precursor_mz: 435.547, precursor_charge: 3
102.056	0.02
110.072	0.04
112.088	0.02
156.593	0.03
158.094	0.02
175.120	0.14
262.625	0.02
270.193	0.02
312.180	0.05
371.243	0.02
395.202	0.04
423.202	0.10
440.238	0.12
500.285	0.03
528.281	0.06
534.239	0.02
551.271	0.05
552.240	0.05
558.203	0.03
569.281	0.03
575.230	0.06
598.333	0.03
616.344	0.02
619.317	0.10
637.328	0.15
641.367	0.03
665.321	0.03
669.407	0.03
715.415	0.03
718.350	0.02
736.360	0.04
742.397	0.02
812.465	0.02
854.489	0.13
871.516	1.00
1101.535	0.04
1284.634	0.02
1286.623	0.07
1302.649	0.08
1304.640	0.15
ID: LREEIAEQHR, carrying an aluminium ion in place of three protons (+23.958 Da) at an undetermined site, probability 0.90
Labelled peaks:
102.06 imm E
110.07 imm H
112.09 imm R-NH3
156.59 y2^2
158.09 y1-NH3
175.12 y1
270.19 b2
312.18 y2
371.24 a3
440.24 y3
551.27 y4-H2O
552.24 b4
569.28 y4
637.33 a5
665.32 b5
718.35 b6-H2O
736.36 b6
1304.64 prec

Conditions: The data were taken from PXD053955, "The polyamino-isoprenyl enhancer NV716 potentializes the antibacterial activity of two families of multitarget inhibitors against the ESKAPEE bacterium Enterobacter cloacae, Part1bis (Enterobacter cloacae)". The sample under study is from Enterobacter cloacae. Conditions of this sample: strain: ATCC 23355; material: cell lysate; extract: streptavidin enrichment of click-labelled proteins. Digestion was done with trypsin. Source instrument: Q Exactive Plus. The peak lists were processed by MaxQuant, which moves fragments of known charge to their 1+ m/z.